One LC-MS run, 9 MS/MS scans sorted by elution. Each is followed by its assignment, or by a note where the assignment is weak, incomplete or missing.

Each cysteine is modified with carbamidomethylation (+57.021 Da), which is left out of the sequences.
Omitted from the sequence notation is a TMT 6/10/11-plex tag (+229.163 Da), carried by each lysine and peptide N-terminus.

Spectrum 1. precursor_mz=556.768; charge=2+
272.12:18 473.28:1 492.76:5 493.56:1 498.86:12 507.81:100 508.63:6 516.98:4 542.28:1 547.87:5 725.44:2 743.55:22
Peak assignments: 272.12: y2; 743.55: b6-H3PO4; 507.81: precursor-H3PO4^2; 547.87: precursor-H2O^2
Sequence: TQGASS(ph)PR [low, 45%]; or T(ph)QGASSPR [very low, 10%]
Positional isomers that this scan does not fully resolve.

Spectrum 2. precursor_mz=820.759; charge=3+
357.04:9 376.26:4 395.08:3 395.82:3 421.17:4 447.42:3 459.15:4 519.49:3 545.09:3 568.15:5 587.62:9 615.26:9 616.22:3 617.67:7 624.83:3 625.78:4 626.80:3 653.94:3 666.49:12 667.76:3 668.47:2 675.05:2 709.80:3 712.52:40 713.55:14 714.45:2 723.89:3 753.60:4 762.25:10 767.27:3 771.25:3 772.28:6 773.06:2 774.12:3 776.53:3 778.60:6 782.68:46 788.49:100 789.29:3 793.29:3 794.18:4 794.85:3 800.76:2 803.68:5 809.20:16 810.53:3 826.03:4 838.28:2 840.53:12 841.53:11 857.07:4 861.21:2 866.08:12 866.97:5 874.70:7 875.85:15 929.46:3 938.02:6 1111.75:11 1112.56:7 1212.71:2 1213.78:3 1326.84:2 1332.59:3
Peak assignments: 376.26: y1; 447.42: y2; 615.26: y4; 712.52: y5; 357.04: y5^2; 1111.75: y9; 1212.71: y10; 1326.84: y11; 587.62: b3; 624.83: b9^2; 723.89: b11^2; 675.05: b11-H3PO4^2; 826.03: b14-H3PO4^2; 866.08: b14-H2O^2; 874.70: b15-H3PO4^2; 666.49: b4-H2O or b10-H2O^2; 762.25: y13^2 or b13-H3PO4^2; 840.53: y6 or b6-H3PO4; 788.49: precursor-H3PO4^3; 616.22: y4 iso1; 1112.56: y9 iso1
Sequence: NSRPSS(ph)PVNTPSSQPPAAK [medium, 80%]; or NSRPS(ph)SPVNTPSSQPPAAK [very low, 5%]; or NS(ph)RPSSPVNTPSSQPPAAK [very low, 5%]
Positional isomers that this scan does not fully resolve.
From protein: Protein enabled homolog (Enah, Q03173); Position in protein: 350-368

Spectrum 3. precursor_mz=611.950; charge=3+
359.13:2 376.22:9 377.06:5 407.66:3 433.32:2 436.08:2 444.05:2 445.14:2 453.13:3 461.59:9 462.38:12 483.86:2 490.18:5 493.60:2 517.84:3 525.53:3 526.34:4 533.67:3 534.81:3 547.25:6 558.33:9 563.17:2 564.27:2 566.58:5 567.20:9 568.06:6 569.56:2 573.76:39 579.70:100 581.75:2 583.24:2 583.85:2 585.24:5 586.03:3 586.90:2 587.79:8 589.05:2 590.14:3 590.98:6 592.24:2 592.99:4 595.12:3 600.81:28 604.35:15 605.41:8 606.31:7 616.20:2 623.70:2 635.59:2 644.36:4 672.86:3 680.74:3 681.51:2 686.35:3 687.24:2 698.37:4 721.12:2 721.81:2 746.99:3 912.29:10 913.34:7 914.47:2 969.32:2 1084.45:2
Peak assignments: 376.22: y1; 490.18: y2; 547.25: y3; 604.35: y4; 433.32: y6^2; 461.59: y7^2; 912.29: b5; 969.32: b6; 686.35: b4-H3PO4; 567.20: b8-H3PO4^2; 623.70: b10-H3PO4^2; 680.74: b11-H3PO4^2; 579.70: precursor-H3PO4^3; 687.24: b4-H3PO4 iso1; 913.34: b5 iso1
Sequence: SNS(ph)WQGNM(ox)GGNK [medium, 70%]; or S(ph)NSWQGNM(ox)GGNK [very low, 30%]
Positional isomers that this scan does not fully resolve.
From protein: Disintegrin and metalloproteinase domain-containing protein 22 (Adam22, Q9R1V6); Position in protein: 830-841

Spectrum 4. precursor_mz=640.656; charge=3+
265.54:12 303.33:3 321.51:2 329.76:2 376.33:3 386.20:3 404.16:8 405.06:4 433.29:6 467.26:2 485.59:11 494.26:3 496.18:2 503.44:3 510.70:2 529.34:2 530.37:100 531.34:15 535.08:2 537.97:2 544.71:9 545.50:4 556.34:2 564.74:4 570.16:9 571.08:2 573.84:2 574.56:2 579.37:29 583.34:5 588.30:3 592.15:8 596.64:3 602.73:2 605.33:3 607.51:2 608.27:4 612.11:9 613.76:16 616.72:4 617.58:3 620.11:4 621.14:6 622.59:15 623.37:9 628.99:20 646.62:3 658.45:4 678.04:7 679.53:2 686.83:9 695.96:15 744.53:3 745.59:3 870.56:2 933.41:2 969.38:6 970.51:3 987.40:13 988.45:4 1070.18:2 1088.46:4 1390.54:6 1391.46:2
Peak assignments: 376.33: y1; 433.29: y2; 530.37: y3; 265.54: y3^2; 658.45: y4; 329.76: y4^2; 933.41: y7; 467.26: y7^2; 987.40: b7; 494.26: b7^2; 1088.46: b8; 544.71: b8^2; 588.30: b9^2; 1390.54: b11; 969.38: b7-H2O; 579.37: b9-H2O^2; 686.83: b11-H2O^2; 404.16: a2; 485.59: b7-H2O^2 or b7-NH3^2; 695.96: b11^2 or y12-H3PO4^2; 531.34: y3 iso1; 970.51: b7-H2O iso1; 988.45: b7 iso1; 1391.46: b11 iso1
Sequence: AMSTT(ph)SVTSSQPGK [low, 45%]; or AMS(ph)TTSVTSSQPGK [very low, 20%]; or AMST(ph)TSVTSSQPGK [very low, 15%]; or AMSTTS(ph)VTSSQPGK [very low, 15%]
Positional isomers that this scan does not fully resolve.
From protein: Drebrin-like protein (Dbnl, Q62418); Position in protein: 275-288

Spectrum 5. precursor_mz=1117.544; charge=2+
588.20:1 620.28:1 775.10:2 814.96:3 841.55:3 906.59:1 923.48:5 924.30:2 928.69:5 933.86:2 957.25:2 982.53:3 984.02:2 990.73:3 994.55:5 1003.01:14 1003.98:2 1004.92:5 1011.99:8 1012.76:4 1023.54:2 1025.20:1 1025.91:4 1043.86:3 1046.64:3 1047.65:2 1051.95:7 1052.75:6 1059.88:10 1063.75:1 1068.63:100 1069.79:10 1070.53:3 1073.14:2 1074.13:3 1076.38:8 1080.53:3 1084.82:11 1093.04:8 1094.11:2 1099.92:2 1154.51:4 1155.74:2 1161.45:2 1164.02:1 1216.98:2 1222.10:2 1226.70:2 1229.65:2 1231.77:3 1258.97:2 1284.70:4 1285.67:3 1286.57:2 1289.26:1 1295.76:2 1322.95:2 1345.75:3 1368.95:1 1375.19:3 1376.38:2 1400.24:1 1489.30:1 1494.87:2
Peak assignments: 841.55: y7; 928.69: y8; 1154.51: y10; 1080.53: b8; 982.53: b8-H3PO4; 1295.76: b11-H3PO4; 1003.01: b17-H3PO4^2; 1068.63: precursor-H3PO4^2
Sequence: SGQAS(ph)PSRPESPRPPFDL [medium, 65%]; or S(ph)GQASPSRPESPRPPFDL [very low, 20%]; or SGQASPS(ph)RPESPRPPFDL [very low, 5%]
Positional isomers that this scan does not fully resolve.

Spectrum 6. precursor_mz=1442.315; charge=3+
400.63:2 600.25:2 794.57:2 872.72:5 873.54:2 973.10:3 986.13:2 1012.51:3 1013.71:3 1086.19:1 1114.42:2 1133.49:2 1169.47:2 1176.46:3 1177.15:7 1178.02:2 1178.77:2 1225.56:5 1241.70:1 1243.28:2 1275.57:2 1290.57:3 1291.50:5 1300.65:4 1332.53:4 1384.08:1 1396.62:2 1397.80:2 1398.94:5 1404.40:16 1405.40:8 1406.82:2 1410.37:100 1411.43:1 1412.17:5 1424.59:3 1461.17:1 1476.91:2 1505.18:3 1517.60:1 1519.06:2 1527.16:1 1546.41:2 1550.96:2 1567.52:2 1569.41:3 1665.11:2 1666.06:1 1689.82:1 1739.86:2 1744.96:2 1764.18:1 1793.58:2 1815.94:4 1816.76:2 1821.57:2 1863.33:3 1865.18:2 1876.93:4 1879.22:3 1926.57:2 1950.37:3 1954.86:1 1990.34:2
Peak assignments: 1012.51: y6; 1290.57: y8; 1291.50: y20^2; 1863.33: y27^2; 1332.53: y30^3; 872.72: b11^2; 973.10: y14-H3PO4^2; 1169.47: y18-H2O^2; 1176.46: b18-H3PO4^2
Sequence: TPGDFNYAYQKPENAAGS(ph)PDEEDYDYESQEK [fairly high, 90%]
From protein: Microtubule-associated protein 1B (Map1b, P14873); Position in protein: 1860-1890

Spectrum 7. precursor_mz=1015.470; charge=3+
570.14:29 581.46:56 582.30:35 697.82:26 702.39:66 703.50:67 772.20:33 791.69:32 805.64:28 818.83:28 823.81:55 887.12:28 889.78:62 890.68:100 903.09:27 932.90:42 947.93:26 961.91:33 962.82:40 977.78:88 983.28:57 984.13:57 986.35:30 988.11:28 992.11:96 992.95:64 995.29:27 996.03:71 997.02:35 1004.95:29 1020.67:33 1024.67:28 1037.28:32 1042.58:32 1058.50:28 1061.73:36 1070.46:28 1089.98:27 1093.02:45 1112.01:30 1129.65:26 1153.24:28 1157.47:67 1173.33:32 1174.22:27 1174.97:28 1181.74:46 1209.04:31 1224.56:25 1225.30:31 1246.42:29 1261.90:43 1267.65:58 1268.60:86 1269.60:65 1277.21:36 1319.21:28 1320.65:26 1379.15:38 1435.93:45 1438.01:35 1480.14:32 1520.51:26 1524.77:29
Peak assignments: 581.46: y5; 889.78: y17^2; 702.39: b5; 1267.65: b12; 805.64: y15^2 or b16^2; 1320.65: y12-H2O or b26-H2O^2; 983.28: precursor-H3PO4^3
Sequence: GGPFNPGSGGPLPASSPSSFDGPS(ph)PPDPR [very low, 35%]; or GGPFNPGSGGPLPASS(ph)PSSFDGPSPPDPR [very low, 25%]; or GGPFNPGSGGPLPASSPSS(ph)FDGPSPPDPR [very low, 15%]; or GGPFNPGSGGPLPASSPS(ph)SFDGPSPPDPR [very low, 10%]
Positional isomers that this scan does not fully resolve.
From protein: SH3 and multiple ankyrin repeat domains protein 1 (Shank1, D3YZU1); Position in protein: 959-987

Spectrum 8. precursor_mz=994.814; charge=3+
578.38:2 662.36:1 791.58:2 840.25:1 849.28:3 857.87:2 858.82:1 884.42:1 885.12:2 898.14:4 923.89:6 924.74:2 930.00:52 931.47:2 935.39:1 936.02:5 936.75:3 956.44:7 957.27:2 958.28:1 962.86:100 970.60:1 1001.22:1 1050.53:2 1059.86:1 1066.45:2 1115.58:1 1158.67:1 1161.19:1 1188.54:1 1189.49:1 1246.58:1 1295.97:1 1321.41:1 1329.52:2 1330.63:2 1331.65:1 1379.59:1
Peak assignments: 898.14: b11^2; 849.28: b11-H3PO4^2
Sequence: SLPELDRDKS(ph)DSET(ph)EGLVFAR [low, 40%]; or SLPELDRDKS(ph)DS(ph)ETEGLVFAR [very low, 30%]
Positional isomers that this scan does not fully resolve.

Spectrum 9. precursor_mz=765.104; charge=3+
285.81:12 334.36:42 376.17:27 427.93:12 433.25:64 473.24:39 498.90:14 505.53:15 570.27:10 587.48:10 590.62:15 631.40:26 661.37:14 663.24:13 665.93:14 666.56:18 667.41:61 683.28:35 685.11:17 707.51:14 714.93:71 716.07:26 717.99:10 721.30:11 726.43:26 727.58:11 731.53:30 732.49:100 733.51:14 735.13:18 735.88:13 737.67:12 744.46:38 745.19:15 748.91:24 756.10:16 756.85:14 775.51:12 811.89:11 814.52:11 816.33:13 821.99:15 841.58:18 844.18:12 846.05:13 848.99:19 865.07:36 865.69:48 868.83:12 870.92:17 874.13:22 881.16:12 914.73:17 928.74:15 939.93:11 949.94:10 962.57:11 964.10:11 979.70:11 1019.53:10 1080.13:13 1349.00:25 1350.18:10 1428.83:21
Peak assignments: 376.17: y1; 473.24: y2; 570.27: y3; 285.81: y3^2; 667.41: y4; 334.36: y4^2; 865.69: y6; 433.25: y6^2; 775.51: y12^2; 631.40: b4; 744.46: b5; 841.58: b6; 1428.83: b11; 714.93: b11^2; 665.93: b11-H3PO4^2; 726.43: b5-H2O or y12-H3PO4^2; 939.93: y15^2 or y16-H3PO4^2; 732.49: precursor-H3PO4^3
Sequence: SVSQLPS(ph)PPLLPTPPPK [high, 99%]
From protein: Phosphatase and actin regulator 3 (Phactr3, Q8BYK5); Position in protein: 223-239

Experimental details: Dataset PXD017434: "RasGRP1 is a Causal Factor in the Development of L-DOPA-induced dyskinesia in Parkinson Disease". The sample is from Mus musculus. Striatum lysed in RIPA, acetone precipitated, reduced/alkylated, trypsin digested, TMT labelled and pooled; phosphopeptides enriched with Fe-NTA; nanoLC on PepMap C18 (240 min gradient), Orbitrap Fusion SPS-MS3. Sample conditions: material: striatum; treatment: L-DOPA; extract: phosphopeptide enrichment (Fe-NTA). Peptides were produced with trypsin as the protease. Instrument used: Orbitrap Fusion. Fragmentation used: CID. Fragment m/z values are accurate only to about 0.5.